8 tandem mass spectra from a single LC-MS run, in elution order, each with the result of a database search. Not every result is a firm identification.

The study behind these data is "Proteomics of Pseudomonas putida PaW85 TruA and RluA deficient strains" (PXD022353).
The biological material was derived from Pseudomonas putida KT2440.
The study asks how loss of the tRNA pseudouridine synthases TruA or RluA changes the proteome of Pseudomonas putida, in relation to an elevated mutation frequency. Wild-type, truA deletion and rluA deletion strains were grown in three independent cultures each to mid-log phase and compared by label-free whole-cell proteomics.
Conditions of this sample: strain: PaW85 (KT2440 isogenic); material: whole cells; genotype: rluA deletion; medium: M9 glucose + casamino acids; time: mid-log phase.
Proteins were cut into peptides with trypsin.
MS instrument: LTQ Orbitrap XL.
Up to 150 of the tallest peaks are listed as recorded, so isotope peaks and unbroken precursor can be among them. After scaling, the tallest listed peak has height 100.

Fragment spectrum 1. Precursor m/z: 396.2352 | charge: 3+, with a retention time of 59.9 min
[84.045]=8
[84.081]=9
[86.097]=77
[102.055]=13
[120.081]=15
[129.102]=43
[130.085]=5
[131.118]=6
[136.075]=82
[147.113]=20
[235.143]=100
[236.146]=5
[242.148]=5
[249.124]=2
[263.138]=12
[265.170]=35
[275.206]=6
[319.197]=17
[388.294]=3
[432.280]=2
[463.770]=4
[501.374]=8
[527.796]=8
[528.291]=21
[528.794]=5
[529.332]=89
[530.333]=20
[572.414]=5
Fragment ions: y1 +K at 147.113; y2 +K at 275.206; y3 +L at 388.294; y4 +L at 501.374; y5 +A at 572.414; b2 +LQ at 242.148; y1-18 at 129.102; y1-17 at 130.085; y8-18^2 at 463.770; y9-18^2 at 527.796; y9-17^2 at 528.291; Imm-E-18 at 84.045; Imm-K-17 at 84.081; Imm-L/I at 86.097; Imm-E at 102.055; y9-17^2 M+1 at 528.794
Match: LQENEALLKK selected as M+1
Estimated confidence: very strong, 99%
PTMs: none
Elemental formula: C52H92N14O17
Theoretical neutral mass: 1184.6765 Da
Share of listed intensity explained: 38%
Cleavages seen: 6 of 9

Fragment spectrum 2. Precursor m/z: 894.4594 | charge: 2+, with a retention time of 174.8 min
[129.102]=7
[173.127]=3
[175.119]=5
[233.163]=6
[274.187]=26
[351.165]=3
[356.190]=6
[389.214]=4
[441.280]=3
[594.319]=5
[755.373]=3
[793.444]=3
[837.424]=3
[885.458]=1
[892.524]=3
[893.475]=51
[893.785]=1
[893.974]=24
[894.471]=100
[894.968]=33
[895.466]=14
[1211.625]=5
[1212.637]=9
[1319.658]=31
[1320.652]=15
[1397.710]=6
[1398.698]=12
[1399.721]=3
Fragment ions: y1 +R at 175.119; y2 +V at 274.187; y7 at 892.524; y10 +GFD at 1211.625; b3 +IFQ at 389.214; b12 at 1397.710; a2 at 233.163; y10 M+1 at 1212.637
Match: IFQGEGFDVYLKDVR selected as M+2
Estimated confidence: strong, 90%
Also possible: IFQ[Deamidated]GEGFDVYLKDVR selected as M+1, very weak, 5%
PTMs: none
Elemental formula: C83H124N20O24
Theoretical neutral mass: 1784.9097 Da
Share of listed intensity explained: 17%
Cleavages seen: 6 of 14

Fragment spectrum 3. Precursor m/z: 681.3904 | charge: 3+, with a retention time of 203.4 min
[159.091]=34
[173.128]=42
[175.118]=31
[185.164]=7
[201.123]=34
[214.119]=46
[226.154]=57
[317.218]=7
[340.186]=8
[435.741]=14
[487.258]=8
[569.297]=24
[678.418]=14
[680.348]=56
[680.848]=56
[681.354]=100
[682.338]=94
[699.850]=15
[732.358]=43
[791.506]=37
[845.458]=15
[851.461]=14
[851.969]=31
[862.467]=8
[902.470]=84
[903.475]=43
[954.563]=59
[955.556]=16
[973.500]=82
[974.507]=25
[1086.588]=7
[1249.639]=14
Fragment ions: y3 +IGK at 317.218; y5 +HD at 569.297; y6 +Y at 732.358; y7 +L at 845.458; y8 +G at 902.470; y9 +A at 973.500; y9^2 at 487.258; y10 +L at 1086.588; y11 +Y at 1249.639; y15^2 at 851.461; b6 at 678.418; b7 +I at 791.506; b8 +Y at 954.563; b15^2 at 862.467; int PK at 226.154; int PEL at 340.186; y15^2 M+1 at 851.969; y8 M+1 at 903.475; y9 M+1 at 974.507
Match: LPKPELIYLAGLYHDIGK selected as M+2
Estimated confidence: very strong, 99%
PTMs: none
Elemental formula: C98H154N22O25
Theoretical neutral mass: 2039.1455 Da
Share of listed intensity explained: 52%
Cleavages seen: 10 of 17

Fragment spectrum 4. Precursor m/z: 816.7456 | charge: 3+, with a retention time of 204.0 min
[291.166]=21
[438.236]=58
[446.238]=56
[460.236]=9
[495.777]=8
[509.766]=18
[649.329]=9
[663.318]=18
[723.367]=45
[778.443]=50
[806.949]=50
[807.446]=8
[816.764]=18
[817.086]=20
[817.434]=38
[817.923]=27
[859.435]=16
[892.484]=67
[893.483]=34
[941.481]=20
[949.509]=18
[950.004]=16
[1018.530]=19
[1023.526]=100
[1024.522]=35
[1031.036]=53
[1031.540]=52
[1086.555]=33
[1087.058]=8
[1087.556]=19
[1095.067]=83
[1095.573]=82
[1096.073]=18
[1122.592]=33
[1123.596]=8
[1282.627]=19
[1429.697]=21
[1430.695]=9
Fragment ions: y3 +SGK at 291.166; y4 +F at 438.236; y8 at 778.443; y9 +N at 892.484; y10 +M at 1023.526; y11 +V at 1122.592; y12 +C[Carbamidomethyl] at 1282.627; y13 +F at 1429.697; b8^2 at 460.236; b9 +V at 1018.530; b9^2 at 509.766; b11^2 +FC[Carbamidomethyl] at 663.318; y9 M+1 at 893.483; y10 M+1 at 1024.522; y11 M+1 at 1123.596; y13 M+1 at 1430.695
Match: DLHDKNPVVFC[Carbamidomethyl]VMNGGLIFSGK selected as M+1
Estimated confidence: strong, 90%
PTMs: carbamidomethylation on C11
Elemental formula: C109H171N29O31S2
Theoretical neutral mass: 2446.2137 Da
Share of listed intensity explained: 43%
Cleavages seen: 9 of 21

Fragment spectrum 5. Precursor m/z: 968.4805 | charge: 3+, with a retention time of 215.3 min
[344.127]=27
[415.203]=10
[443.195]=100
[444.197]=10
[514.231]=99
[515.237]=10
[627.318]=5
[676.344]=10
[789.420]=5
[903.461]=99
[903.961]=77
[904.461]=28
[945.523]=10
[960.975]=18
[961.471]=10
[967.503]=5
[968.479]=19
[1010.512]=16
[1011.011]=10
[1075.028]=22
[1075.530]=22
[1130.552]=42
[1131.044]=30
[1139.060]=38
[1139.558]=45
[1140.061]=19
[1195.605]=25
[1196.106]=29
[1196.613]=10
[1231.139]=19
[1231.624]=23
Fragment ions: y6 at 676.344; y7 +I at 789.420; y9 +GV at 945.523; y16^2 at 903.461; y17^2 +D at 960.975; y18^2 +V at 1010.512; y19^2 +E at 1075.028; y20^2 +Q at 1139.060; y21^2 +I at 1195.605; y22^2 +A at 1231.139; b3 +C[Pyro-carbamidomethyl]SI at 344.127; b4 +V at 443.195; b5 +A at 514.231; b6 +I at 627.318; y20-17^2 at 1130.552; a4 at 415.203; precursor^3 at 968.479; b4 M+1 at 444.197; b5 M+1 at 515.237; y16^2 M+1 at 903.961; y16^2 M+2 at 904.461; y17^2 M+1 at 961.471; y18^2 M+1 at 1011.011; y19^2 M+1 at 1075.530; y20^2 M+1 at 1139.558; y20^2 M+2 at 1140.061; y21^2 M+1 at 1196.106; y21^2 M+2 at 1196.613
Match: C[Pyro-carbamidomethyl]SIVAIQEVDPQETNKYGVIAGEMIR
Estimated confidence: weak, 40%
Also possible: another sequence or form, weak, 60%

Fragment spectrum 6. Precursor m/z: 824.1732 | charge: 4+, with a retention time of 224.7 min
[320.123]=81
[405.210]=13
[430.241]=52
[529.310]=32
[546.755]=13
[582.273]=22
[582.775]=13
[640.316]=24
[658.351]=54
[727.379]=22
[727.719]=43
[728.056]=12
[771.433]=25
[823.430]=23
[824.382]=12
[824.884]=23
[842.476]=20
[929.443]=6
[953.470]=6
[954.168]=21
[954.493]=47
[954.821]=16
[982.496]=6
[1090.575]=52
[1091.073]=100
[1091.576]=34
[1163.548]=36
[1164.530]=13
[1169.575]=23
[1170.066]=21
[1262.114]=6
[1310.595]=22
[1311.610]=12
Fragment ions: y4 at 430.241; y5 +V at 529.310; y6 +E at 658.351; y7 +I at 771.433; y8 +A at 842.476; y28^3 at 954.168; b3 +FGD at 320.123; b23^2 at 1169.575
Match: FGDLPGTAVHFFDASTHPLGQAALAIEVPSAR selected as M+1
Estimated confidence: strong, 90%
PTMs: none
Elemental formula: C150H226N40O44
Theoretical neutral mass: 3291.6677 Da
Share of listed intensity explained: 34%
Cleavages seen: 8 of 31

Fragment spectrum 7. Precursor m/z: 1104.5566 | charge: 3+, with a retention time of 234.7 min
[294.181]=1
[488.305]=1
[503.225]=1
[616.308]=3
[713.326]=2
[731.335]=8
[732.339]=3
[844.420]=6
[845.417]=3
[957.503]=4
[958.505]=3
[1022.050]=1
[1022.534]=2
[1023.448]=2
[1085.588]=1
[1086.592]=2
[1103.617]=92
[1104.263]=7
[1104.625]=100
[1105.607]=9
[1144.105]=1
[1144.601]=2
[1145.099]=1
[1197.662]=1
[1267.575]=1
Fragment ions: y2 +FK at 294.181; y10 at 1197.662; y18^2 at 1022.050; y20^2 +PF at 1144.105; b9 at 1023.448; b11 +PF at 1267.575; y19-18^2 at 1086.592; b9-18^2 at 503.225; y20^2 M+1 at 1144.601; y20^2 M+2 at 1145.099
Match: TAGKDYQC[Carbamidomethyl]VPFPGTDKSFLYNIDSLVVFK selected as M+2
Estimated confidence: weak, 60%
Also possible: another sequence or form, weak, 40%

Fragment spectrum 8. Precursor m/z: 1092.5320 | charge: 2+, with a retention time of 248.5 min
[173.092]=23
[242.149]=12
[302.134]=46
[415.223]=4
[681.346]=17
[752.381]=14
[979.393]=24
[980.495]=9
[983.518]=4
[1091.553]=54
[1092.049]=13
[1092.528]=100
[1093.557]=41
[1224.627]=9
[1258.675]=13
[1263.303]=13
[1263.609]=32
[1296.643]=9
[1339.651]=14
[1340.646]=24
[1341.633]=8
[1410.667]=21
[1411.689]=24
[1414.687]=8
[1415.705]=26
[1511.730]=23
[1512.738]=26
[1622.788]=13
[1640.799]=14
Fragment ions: y5 at 681.346; y6 +A at 752.381; y8 +DL at 980.495; y10 +ML at 1224.627; y11 +D at 1339.651; y12 +A at 1410.667; y13 +T at 1511.730; b2 +TA at 173.092; b3 +E at 302.134; b4 +L at 415.223; y14-17 at 1622.788; int LQ at 242.149; y11 M+1 at 1340.646; y13 M+1 at 1512.738
Match: TAELQQTADMLDLAYEELK selected as M+2
Estimated confidence: strong, 95%
PTMs: none
Elemental formula: C94H152N22O35S
Theoretical neutral mass: 2181.0511 Da
Share of listed intensity explained: 40%
Cleavages seen: 10 of 18